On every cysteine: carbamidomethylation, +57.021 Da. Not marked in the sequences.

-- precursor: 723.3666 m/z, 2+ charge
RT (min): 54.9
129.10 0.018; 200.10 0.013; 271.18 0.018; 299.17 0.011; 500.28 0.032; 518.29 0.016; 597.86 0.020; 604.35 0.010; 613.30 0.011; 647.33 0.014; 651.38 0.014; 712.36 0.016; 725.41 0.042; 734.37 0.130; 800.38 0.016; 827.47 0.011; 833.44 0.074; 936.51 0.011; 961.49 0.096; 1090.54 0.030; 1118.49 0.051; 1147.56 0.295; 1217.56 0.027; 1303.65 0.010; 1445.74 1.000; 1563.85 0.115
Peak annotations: 518.29 is y4 | 647.33 is y5 +E | 734.37 is y6 +S | 833.44 is y7 +V | 961.49 is y8 +Q | 1090.54 is y9 +E | 1147.56 is y10 +G | 1303.65 is y12 +GV | 200.10 is b3 +AAG | 299.17 is b4 +V | 613.30 is b7 +GEQ | 712.36 is b8 +V | 500.28 is y4-18 | 271.18 is a4
Peptide candidates:
1. AAGVGEQVSEITER [99%]
Mods: none; Monoisotopic mass: 1444.7158 Da; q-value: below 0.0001; Observed mass: 1444.719 Da; Residues the ladder does not order: I11-R14

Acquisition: The biological source of the sample is Pseudomonas fluorescens. Pseudomonas fluorescens isolates from an apple packhouse that inhibit Listeria on solid media were profiled by whole-cell lysate proteomics to compare secretion system proteins, especially the type VI secretion system, among strains. Four strains were analysed. Cultures grown 24 h in BHI broth, pelleted; whole-cell lysates urea-denatured, cysteines alkylated with iodoacetamide, trypsin digested; nanoLC-MS/MS on TripleTOF 6600 with information-dependent acquisition, ProteinPilot search against UniProt P. fluorescens. Sample details: material: cells; medium: BHI broth; time: 24 h growth; extract: whole-cell lysate, tryptic digest. Proteins were digested with trypsin. MS/MS acquired on TripleTOF 6600.